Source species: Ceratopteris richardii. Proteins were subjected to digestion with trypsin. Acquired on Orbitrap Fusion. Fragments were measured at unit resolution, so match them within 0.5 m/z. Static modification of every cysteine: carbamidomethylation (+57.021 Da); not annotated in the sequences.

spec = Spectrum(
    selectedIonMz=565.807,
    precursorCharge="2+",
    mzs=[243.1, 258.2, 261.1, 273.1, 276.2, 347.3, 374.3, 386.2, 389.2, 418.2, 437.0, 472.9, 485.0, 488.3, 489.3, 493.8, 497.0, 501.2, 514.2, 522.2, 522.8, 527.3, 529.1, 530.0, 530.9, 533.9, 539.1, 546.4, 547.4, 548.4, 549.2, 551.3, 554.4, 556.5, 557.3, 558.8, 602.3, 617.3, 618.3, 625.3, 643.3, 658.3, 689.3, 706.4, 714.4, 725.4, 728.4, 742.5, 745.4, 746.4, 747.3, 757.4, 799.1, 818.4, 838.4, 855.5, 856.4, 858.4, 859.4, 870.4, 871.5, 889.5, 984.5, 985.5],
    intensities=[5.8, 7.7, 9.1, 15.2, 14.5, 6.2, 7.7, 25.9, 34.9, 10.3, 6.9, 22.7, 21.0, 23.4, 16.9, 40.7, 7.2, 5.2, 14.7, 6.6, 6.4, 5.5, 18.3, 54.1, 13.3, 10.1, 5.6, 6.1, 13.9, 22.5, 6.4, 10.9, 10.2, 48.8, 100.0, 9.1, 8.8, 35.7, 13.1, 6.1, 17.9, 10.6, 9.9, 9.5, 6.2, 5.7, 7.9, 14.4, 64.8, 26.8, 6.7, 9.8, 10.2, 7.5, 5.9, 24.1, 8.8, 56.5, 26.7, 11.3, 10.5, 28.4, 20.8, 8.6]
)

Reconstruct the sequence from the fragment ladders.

A neutral mass of 1129.599 Da follows from the precursor at m/z 565.807 with charge 2+.

The y ladder begins at 19.018 (water plus a proton) and is read from the C-terminus:
y2 276.2: +257.2 = perhaps A + W, or C(+57.02) + P, or E + K/Q, or R + T (order unknown)
y3 389.2: +113.0 = L/I
y4 488.3: +99.1 = V
y5 617.3: +129.0 = E
y6 745.4: +128.1 = K/Q
y7 858.4: +113.0 = L/I
Last y ion to whole peptide (MH+): 272.2 = a gap of unknown composition

For the b series, read from the N-terminus and start from a proton (1.007):
b? 273.1: +272.1 = a gap of unknown composition
b? 386.2: +113.1 = L/I
b? 514.2: +128.0 = K/Q
b? 643.3: +129.1 = E
b? 855.5: +212.2 = perhaps D + P, or L/I + V (order unknown)
b? 984.5: +129.0 = E
Spacing between the final b ion and MH+ minus water: 128.1 = K/Q

What the steps support is [gap 272.1]L(K/Q)EVLE(K/Q); they leave the rest open. Any L could be I.

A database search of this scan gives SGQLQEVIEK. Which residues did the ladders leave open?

- SGQ: calculated 272.112, observed 272.1
The whole peptide comes to 1129.598 Da, against 1129.599 measured.

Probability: 0.99
Annotation:
y2-H2O	258.2
b3	273.1
y2	276.2
b4	386.2
y3	389.2
y4	488.3
y8++	493.8
b5	514.2
y9++	522.2
precursor-H2O++	556.5
y5	617.3
y5 M+1	618.3
b6-H2O	625.3
b6	643.3
a7	714.4
b7-NH3	725.4
y6-NH3	728.4
y6	745.4
y6 M+1	746.4
b8-NH3	838.4
b8	855.5
b8 M+1	856.4
y7	858.4
y7 M+1	859.4
b9	984.5
b9 M+1	985.5